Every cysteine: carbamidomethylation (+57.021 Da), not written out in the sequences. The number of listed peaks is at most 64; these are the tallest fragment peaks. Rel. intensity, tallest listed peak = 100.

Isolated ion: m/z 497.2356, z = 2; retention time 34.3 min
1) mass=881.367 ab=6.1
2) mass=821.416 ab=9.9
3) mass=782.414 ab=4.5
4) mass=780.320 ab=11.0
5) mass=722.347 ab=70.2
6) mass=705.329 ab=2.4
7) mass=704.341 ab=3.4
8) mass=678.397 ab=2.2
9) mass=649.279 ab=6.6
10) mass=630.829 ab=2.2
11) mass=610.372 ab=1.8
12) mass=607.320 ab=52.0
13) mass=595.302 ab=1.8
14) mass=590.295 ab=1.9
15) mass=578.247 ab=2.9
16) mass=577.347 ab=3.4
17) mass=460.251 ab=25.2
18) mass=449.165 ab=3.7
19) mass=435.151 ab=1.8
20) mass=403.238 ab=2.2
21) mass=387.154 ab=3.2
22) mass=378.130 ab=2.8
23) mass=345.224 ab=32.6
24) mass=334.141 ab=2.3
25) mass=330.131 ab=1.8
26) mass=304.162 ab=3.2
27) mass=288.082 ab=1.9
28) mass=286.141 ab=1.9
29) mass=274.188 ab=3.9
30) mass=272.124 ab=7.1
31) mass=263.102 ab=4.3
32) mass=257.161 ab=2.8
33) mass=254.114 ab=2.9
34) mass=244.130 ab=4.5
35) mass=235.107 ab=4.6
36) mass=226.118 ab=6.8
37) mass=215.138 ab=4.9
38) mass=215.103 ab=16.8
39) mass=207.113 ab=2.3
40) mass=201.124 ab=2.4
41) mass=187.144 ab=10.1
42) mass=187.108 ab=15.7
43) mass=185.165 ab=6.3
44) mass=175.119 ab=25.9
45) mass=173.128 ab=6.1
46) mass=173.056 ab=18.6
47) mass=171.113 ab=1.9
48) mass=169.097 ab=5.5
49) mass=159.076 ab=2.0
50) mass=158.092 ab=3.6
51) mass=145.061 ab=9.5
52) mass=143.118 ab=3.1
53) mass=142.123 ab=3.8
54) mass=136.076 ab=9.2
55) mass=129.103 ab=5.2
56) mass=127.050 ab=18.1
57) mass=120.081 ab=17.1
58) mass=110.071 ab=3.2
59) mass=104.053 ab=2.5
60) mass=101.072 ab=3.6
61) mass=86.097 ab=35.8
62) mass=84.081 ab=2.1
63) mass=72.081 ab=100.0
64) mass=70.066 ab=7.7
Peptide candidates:
#1 GDVDFDAVR (99%)
Modifications: none | Precursor mass error: +0.3 ppm | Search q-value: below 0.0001 | Protein match: Bifunctional protein FolD 2 (folD2, Q0RI14) | Taxon: Frankia alni | Precursor neutral mass: 992.457 Da | Residues whose order the peaks leave open: G1-D2
Labelled peaks:
1) mass=881.367 ab=6.1 assignment=?
2) mass=821.416 ab=9.9 assignment=y7
3) mass=782.414 ab=4.5 assignment=?
4) mass=780.320 ab=11.0 assignment=?
5) mass=722.347 ab=70.2 assignment=y6
6) mass=705.329 ab=2.4 assignment=?
7) mass=704.341 ab=3.4 assignment=y6-H2O
8) mass=678.397 ab=2.2 assignment=?
9) mass=649.279 ab=6.6 assignment=?
10) mass=630.829 ab=2.2 assignment=?
11) mass=610.372 ab=1.8 assignment=?
12) mass=607.320 ab=52.0 assignment=y5
13) mass=595.302 ab=1.8 assignment=?
14) mass=590.295 ab=1.9 assignment=y5-NH3
15) mass=578.247 ab=2.9 assignment=?
16) mass=577.347 ab=3.4 assignment=?
17) mass=460.251 ab=25.2 assignment=y4
18) mass=449.165 ab=3.7 assignment=internal DFDA
19) mass=435.151 ab=1.8 assignment=?
20) mass=403.238 ab=2.2 assignment=?
21) mass=387.154 ab=3.2 assignment=b4
22) mass=378.130 ab=2.8 assignment=internal DFD
23) mass=345.224 ab=32.6 assignment=y3
24) mass=334.141 ab=2.3 assignment=internal FDA
25) mass=330.131 ab=1.8 assignment=internal DVD
26) mass=304.162 ab=3.2 assignment=y5^2+
27) mass=288.082 ab=1.9 assignment=?
28) mass=286.141 ab=1.9 assignment=internal DAV
29) mass=274.188 ab=3.9 assignment=y2
30) mass=272.124 ab=7.1 assignment=b3
31) mass=263.102 ab=4.3 assignment=internal DF
32) mass=257.161 ab=2.8 assignment=y2-NH3
33) mass=254.114 ab=2.9 assignment=b3-H2O
34) mass=244.130 ab=4.5 assignment=a3
35) mass=235.107 ab=4.6 assignment=internal DF-CO
36) mass=226.118 ab=6.8 assignment=?
37) mass=215.138 ab=4.9 assignment=?
38) mass=215.103 ab=16.8 assignment=internal DV
39) mass=207.113 ab=2.3 assignment=?
40) mass=201.124 ab=2.4 assignment=?
41) mass=187.144 ab=10.1 assignment=?
42) mass=187.108 ab=15.7 assignment=internal DV-CO
43) mass=185.165 ab=6.3 assignment=?
44) mass=175.119 ab=25.9 assignment=y1
45) mass=173.128 ab=6.1 assignment=?
46) mass=173.056 ab=18.6 assignment=b2
47) mass=171.113 ab=1.9 assignment=internal AV
48) mass=169.097 ab=5.5 assignment=?
49) mass=159.076 ab=2.0 assignment=?
50) mass=158.092 ab=3.6 assignment=y1-NH3
51) mass=145.061 ab=9.5 assignment=a2
52) mass=143.118 ab=3.1 assignment=internal AV-CO
53) mass=142.123 ab=3.8 assignment=?
54) mass=136.076 ab=9.2 assignment=?
55) mass=129.103 ab=5.2 assignment=?
56) mass=127.050 ab=18.1 assignment=?
57) mass=120.081 ab=17.1 assignment=F immonium
58) mass=110.071 ab=3.2 assignment=?
59) mass=104.053 ab=2.5 assignment=?
60) mass=101.072 ab=3.6 assignment=?
61) mass=86.097 ab=35.8 assignment=?
62) mass=84.081 ab=2.1 assignment=?
63) mass=72.081 ab=100.0 assignment=V immonium
64) mass=70.066 ab=7.7 assignment=?

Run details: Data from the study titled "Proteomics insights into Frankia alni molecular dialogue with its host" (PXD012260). Sample origin: Frankia alni ACN14a. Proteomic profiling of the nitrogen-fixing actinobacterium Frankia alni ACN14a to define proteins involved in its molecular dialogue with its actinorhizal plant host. Sample details: strain: ACN14a. Digestion was done with trypsin. Analysis was carried out on Q Exactive.